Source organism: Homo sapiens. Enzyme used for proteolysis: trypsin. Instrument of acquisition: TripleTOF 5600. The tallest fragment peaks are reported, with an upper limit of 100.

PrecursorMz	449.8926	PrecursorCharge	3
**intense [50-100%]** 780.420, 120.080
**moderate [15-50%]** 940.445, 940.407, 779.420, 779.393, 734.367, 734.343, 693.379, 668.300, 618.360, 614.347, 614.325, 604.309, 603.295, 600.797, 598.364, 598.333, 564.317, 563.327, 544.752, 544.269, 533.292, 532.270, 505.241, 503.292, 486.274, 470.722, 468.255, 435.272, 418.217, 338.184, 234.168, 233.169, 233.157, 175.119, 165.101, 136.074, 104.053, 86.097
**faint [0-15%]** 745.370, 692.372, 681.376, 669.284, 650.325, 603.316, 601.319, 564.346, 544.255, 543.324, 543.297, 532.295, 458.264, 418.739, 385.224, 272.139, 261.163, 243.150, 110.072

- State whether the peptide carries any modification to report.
  No modification to report.

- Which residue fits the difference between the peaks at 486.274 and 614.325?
  They sit 128.051 apart, and that matches glutamine (Q) (residue mass 128.059).

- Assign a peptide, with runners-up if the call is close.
  RDLTQMADELR - very high

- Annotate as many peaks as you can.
  Imm-L/I 86.097; Imm-M 104.053; y1 175.119; b2 272.139; b3 385.224; b4-H2O 468.255; b4 486.274; y4 532.270; y5 603.316; b5 614.325; y6 734.343; b6 745.370

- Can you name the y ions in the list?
  y1, y4, y5 and y6.

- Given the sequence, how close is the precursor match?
  The m/z should be 449.8944 in theory, so the error is -3.9 ppm.

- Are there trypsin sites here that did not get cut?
  The chain stayed uncut after R1, which makes 1.